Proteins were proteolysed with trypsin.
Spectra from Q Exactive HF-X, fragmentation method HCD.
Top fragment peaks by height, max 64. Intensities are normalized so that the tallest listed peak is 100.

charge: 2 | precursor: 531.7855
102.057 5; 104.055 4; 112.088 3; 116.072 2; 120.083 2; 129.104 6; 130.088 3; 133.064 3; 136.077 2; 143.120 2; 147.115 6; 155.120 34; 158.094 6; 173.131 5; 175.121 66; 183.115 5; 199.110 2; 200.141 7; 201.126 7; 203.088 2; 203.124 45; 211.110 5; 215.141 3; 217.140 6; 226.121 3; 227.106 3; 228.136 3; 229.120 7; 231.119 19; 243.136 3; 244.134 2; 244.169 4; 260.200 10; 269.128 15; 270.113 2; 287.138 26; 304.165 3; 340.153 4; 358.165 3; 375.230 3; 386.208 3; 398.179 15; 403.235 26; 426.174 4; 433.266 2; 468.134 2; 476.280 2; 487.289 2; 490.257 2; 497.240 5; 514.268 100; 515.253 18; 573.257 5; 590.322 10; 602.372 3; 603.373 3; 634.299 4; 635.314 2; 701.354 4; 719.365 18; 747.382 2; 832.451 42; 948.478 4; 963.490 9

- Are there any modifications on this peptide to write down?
  Negative.

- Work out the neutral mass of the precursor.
  1061.556 Da. Working: subtract the proton mass 1.00728 from the m/z, then multiply by 2.

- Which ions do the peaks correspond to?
  102.06: immonium E
104.06: immonium M
129.10: y1-H2O
130.09: y1-NH3
147.12: y1
203.12: a2
231.12: b2
260.20: y2
375.23: y3
476.28: y4
590.32: y5
701.35: y6-H2O
719.37: y6
832.45: y7
963.49: y8

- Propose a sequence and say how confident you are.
  VMIENTDLK
Certainty: confident

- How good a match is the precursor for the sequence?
  The m/z should be 531.7786 in theory, so the error is +12.9 ppm.

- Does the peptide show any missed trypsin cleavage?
  There are none.

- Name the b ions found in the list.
  b2.

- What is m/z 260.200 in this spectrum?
  m/z: 260.200 | Ion: y2 | Description: the last 2 residues (LK), charge 1+